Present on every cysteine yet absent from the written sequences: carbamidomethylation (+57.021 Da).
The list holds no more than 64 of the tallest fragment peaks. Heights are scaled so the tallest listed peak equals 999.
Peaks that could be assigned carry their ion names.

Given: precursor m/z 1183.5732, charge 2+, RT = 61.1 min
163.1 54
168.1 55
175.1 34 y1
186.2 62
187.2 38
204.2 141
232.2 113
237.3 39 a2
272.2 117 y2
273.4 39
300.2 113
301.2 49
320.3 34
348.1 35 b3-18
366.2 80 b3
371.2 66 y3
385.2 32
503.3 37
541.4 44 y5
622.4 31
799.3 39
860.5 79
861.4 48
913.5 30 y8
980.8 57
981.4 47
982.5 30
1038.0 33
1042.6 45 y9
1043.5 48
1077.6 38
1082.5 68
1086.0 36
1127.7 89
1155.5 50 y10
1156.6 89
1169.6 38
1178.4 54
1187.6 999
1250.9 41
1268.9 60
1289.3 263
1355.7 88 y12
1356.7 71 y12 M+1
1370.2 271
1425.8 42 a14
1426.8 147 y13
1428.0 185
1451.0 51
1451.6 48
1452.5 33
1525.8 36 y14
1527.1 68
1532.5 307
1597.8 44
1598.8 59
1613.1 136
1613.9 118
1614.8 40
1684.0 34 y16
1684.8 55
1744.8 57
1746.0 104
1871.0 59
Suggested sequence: TYTMGEASVASLLEDEQGIVPR
Estimated confidence: 90%
Mods: none | Precursor mass error: -6.5 ppm | Bonds covered: 12 of 21 | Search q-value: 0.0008 | Precursor neutral mass: 2365.132 Da

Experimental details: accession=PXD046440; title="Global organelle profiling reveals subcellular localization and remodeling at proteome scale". Organisms in this study: Homo sapiens and Human coronavirus OC43. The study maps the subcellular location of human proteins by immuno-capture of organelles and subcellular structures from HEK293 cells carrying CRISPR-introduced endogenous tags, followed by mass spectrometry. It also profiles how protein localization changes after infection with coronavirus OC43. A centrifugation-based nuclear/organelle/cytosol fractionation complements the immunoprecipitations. The sample: strain: HEK293; material: cells. Proteins were subjected to digestion with trypsin. Peptides were fragmented with HCD and the spectra were recorded on Orbitrap Fusion Lumos. MS2 resolution: low (0.5 m/z tolerance).